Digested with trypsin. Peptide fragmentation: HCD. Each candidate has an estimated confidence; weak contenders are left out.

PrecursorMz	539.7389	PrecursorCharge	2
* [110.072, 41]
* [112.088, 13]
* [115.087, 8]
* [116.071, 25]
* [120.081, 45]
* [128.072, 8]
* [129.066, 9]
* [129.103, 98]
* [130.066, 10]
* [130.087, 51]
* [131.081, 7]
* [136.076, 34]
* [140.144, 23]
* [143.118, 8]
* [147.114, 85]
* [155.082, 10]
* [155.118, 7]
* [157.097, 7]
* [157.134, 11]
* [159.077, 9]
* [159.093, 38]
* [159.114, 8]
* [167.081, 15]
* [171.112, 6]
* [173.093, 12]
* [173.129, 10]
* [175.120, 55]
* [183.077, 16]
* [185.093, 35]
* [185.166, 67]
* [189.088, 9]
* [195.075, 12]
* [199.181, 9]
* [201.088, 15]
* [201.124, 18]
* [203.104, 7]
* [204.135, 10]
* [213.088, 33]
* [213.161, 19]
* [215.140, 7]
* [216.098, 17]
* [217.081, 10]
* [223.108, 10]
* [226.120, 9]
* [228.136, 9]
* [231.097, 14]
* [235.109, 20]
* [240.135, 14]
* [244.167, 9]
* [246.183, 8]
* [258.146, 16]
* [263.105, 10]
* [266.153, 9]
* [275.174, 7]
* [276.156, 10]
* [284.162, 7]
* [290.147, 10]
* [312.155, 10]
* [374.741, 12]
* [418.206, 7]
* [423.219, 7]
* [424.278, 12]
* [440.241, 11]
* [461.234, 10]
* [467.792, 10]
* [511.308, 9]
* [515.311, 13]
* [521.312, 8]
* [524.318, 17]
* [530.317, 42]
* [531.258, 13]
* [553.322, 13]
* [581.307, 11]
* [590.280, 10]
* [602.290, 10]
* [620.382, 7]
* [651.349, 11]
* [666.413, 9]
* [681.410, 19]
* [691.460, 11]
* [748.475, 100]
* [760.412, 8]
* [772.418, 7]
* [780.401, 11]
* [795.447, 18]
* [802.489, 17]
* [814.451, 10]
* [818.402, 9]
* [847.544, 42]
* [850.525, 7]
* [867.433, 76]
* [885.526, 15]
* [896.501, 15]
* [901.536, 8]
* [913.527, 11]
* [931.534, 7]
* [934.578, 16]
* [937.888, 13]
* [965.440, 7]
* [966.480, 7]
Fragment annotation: 129.103 = y1-H2O; 130.087 = y1-NH3; 147.114 = y1; 204.135 = y2; 258.146 = y3-NH3; 275.174 = y3; 461.234 = y5; 590.280 = y6; 818.402 = y8
Shortlist:
1) EMDLEGEAGK (probable)
Mods: none
Monoisotopic mass: 1077.4648 Da
Backbone bonds with an ion: 6 of 9
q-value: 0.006
Residues the ladder does not order: E1-M2, D3-L4, G6-E7